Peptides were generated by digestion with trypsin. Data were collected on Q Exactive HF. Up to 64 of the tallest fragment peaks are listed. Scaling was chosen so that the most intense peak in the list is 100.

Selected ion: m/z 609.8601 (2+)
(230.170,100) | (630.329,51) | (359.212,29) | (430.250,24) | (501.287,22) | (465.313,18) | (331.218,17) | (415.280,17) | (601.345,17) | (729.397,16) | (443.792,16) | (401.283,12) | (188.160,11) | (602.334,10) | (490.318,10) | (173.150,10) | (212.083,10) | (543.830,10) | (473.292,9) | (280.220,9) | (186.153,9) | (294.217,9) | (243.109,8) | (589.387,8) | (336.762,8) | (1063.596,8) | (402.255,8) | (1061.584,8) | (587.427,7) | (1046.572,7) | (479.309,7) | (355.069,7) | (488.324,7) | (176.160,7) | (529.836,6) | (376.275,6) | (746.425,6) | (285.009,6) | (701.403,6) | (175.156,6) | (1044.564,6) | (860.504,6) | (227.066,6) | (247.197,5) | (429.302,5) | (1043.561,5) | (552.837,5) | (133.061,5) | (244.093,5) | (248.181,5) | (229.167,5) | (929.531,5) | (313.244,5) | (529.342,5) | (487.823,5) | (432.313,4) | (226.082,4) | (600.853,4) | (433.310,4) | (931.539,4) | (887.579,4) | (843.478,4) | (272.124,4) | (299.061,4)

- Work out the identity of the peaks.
  133.061 [y1], 490.318 [y2], 589.387 [y3], 860.504 [y6], 359.212 [b1], 430.250 [b2], 501.287 [b3], 630.329 [b4], 729.397 [b5], 543.830 [b6^2+], 701.403 [y4-17], 843.478 [y6-17], 331.218 [a1], 402.255 [a2], 473.292 [a3], 602.334 [a4], 600.853 [precursor-18^2+], 601.345 [precursor-17^2+], 272.124 [int AAE], 230.170 [intact tag]

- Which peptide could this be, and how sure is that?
  (tmt)-EAAEVK(tmt)N, firm

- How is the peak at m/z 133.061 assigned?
  m/z 133.061 represents y1, namely the last residue (N), charge 1+.

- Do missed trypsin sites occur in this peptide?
  The sequence shows 1: after K6.

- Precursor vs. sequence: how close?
  The m/z should be 609.8583 in theory, so the error is +2.9 ppm.

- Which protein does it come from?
  Mitochondrial proton/calcium exchanger protein (Letm1, Q9Z2I0), residues 732 to 738.